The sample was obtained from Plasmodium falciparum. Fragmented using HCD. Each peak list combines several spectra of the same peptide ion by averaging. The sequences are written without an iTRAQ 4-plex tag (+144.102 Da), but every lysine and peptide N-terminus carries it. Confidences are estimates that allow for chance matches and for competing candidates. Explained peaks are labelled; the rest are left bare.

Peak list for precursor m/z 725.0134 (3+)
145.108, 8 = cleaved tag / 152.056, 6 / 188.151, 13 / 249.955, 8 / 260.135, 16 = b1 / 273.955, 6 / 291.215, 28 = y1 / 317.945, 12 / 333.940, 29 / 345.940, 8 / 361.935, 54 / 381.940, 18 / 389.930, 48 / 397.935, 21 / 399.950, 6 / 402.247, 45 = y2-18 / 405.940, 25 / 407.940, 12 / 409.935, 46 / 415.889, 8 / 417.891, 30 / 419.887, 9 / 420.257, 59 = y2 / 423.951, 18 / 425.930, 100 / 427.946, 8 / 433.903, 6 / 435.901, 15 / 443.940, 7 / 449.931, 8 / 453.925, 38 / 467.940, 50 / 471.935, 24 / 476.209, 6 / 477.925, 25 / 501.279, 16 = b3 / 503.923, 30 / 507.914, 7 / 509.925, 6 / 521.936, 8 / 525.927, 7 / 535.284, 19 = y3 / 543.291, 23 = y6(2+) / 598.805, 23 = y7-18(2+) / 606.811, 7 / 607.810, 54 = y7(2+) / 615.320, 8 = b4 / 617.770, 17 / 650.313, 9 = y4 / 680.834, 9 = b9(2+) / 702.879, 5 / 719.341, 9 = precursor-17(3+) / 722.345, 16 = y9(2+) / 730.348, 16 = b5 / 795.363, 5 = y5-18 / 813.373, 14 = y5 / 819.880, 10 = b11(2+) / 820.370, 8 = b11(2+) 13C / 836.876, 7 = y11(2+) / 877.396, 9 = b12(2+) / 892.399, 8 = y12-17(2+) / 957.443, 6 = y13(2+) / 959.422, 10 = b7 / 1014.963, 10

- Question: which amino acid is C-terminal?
  That is lysine (K).

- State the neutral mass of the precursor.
  2172.018 Da, obtained as 3 × (m/z − 1.00728).

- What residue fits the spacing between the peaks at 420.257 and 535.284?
  For a gap of 115.027, the match is aspartate (D), with residue mass 115.027.

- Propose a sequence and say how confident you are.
  DIQNDNDEKYDDEK, 0.99